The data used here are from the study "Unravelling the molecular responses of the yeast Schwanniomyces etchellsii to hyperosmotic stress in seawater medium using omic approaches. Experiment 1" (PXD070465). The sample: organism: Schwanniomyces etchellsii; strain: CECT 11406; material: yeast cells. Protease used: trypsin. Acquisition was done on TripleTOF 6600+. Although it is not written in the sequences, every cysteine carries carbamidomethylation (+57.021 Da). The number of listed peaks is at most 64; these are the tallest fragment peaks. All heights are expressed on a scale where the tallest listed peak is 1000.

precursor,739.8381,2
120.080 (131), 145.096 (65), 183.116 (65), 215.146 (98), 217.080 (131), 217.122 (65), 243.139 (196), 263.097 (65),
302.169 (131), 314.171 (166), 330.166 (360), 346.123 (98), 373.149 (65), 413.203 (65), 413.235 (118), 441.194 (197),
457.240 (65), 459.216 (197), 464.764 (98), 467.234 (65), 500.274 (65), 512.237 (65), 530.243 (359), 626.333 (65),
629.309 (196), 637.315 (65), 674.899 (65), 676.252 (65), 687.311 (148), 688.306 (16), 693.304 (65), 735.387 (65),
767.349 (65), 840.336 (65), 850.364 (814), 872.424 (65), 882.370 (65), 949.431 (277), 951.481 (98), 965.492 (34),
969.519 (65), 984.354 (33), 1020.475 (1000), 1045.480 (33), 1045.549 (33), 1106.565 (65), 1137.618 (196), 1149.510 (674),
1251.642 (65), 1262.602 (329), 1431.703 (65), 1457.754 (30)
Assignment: TDLEAVYDDFYK
How sure: high, 99%
Modified residues: none
Molecular formula: C68H95N13O24
Precursor mass error: +0.2 ppm
Matched intensity: 68%
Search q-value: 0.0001
Precursor neutral mass: 1477.662 Da
Order taken from the database: T1-D2, F10-K12
Labelled peaks:
Imm-F: 120.080
b2: 217.080
a3: 302.169
LEA internal: 314.171
b3: 330.166
b4-H2O: 441.194
y3: 457.240
b4: 459.216
b5-H2O: 512.237
b5: 530.243
b6: 629.309
y5: 687.311
y6: 850.364
y7: 949.431
y8: 1020.475
y9: 1149.510
y10: 1262.602